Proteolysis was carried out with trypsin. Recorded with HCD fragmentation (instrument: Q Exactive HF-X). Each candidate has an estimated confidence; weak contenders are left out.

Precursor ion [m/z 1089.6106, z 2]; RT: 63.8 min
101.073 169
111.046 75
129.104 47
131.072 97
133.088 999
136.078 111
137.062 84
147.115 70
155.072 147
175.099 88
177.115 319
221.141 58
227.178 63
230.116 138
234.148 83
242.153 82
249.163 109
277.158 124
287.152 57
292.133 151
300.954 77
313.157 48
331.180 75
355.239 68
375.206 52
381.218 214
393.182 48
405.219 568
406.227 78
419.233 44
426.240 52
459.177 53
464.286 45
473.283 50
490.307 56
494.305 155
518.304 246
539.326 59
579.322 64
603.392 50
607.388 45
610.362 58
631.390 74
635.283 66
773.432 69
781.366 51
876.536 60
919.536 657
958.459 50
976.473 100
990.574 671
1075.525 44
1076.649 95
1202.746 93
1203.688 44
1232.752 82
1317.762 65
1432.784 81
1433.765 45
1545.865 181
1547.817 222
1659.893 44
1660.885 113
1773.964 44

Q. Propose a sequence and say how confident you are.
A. LYQLLDDDLVAPNTLIFSK
ID confidence: good

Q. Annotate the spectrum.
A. 101.073 immonium Q; 129.104 y1-H2O; 136.078 immonium Y; 147.115 y1; 227.178 int LL; 234.148 y2; 242.153 int QL; 249.163 a2; 277.158 b2; 292.133 int YQ; 313.157 int PNT; 355.239 int QLL; 381.218 y3; 405.219 b3; 426.240 int PNTL; 459.177 int LDDD; 490.307 a4; 494.305 y4; 518.304 b4; 539.326 int PNTLI; 603.392 a5; 607.388 y5; 631.390 b5; 919.536 y8; 958.459 b8-H2O; 976.473 b8; 990.574 y9; 1317.762 y12; 1432.784 y13; 1547.817 y14; 1660.885 y15
Apparently also in the isolation window: TQYQNPTDGVSIALIDFGLK (2+), giving 230.116 b2; 393.182 b3; 579.322 y5; 635.283 b5; 876.536 y8; 1076.649 y10; 1545.865 y15